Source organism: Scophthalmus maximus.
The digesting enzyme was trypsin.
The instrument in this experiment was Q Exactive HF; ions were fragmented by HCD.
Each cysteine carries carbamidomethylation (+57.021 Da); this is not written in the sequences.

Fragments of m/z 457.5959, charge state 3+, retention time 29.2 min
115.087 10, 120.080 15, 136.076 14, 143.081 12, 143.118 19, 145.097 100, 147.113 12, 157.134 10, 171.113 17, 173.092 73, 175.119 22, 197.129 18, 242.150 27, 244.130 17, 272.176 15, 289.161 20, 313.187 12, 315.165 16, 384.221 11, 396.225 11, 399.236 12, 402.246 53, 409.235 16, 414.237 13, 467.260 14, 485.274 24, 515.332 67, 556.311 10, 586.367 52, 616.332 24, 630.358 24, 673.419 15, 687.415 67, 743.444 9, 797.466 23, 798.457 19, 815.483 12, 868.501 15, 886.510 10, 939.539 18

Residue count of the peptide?
A total of 14 residues.

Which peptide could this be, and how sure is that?
TAAAVAAQTAILNR, probability 99%

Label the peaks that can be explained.
internal-AA-CO 115.087
internal-AA 143.081
internal-AV-CO 143.118
a2 145.097
internal-AV 171.113
b2 173.092
y1 175.119
internal-AAV 242.150
b3 244.130
y2 289.161
internal-AAAV 313.187
b4 315.165
b5-H2O 396.225
y7-H2O^2+ 399.236
y3 402.246
b5 414.237
b6-H2O 467.260
b6 485.274
y4 515.332
b7 556.311
y5 586.367
y6 687.415
y7-H2O 797.466
y7-NH3 798.457
y7 815.483
y8-H2O 868.501
y8 886.510
y9-H2O 939.539

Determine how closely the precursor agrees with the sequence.
The m/z should be 457.5965 in theory, so the error is -1.4 ppm.

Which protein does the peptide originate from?
Sulfide:quinone oxidoreductase, mitochondrial (F2P81_006870, A0A6A4TFL4), residues 255 to 268 (other genes whose proteins hold it: 2).